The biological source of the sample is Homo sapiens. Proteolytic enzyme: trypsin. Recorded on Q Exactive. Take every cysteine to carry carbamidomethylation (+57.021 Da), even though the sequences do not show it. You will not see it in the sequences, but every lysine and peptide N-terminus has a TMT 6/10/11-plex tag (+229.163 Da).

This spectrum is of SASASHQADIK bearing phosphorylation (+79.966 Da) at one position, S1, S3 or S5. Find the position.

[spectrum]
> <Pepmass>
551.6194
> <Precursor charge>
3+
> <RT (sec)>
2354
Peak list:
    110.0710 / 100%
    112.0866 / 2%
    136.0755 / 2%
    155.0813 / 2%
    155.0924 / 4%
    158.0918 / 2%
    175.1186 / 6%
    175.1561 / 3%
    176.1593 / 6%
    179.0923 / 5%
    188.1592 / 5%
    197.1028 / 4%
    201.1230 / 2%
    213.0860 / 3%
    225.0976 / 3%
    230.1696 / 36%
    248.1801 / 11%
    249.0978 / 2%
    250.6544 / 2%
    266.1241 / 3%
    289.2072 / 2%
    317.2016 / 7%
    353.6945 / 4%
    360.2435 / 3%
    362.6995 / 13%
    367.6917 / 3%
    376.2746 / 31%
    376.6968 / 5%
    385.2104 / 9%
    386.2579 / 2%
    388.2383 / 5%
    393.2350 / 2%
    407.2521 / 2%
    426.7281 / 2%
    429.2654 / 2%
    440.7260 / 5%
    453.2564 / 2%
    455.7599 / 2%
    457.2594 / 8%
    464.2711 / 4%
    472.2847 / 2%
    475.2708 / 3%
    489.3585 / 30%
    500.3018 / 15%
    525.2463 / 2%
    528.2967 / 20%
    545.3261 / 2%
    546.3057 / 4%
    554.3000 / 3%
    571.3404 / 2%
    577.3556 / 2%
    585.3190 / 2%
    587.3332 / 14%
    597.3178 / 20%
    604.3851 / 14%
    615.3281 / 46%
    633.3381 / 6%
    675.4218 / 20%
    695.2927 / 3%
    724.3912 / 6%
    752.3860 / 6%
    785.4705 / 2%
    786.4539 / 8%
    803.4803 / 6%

Judged by b3 at 475.2708 and b4 at 546.3057, the fit is to S5 and not to S3. Checked against b1 at 317.2016, b2 at 388.2383 and b4 at 546.3057: S5 fits, no fit for S1. Position of the modification: S5. Written out: SASAS[Phospho]HQADIK.

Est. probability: 85%
Runners-up: SAS[Phospho]ASHQADIK (confidence 15%)
Annotated peaks (best match): 110.07 -> imm H; 615.33 -> b5-H3PO4; 230.17 -> whole tag; 376.27 -> y1; 489.36 -> y2; 528.30 -> b4-H2O; 675.42 -> y4; 604.39 -> y3; 457.26 -> b3-H2O; 786.45 -> y5-NH3; 317.20 -> b1; 803.48 -> y5; 752.39 -> b6-H3PO4; 440.73 -> b7-H3PO4++; 388.24 -> b2; 376.70 -> b6-H3PO4++; 546.31 -> b4; 475.27 -> b3; 266.12 -> int HQ; 360.24 -> a2; 695.29 -> b5-H2O; 393.24 -> y5-H2O++; 785.47 -> y5-H2O; 289.21 -> a1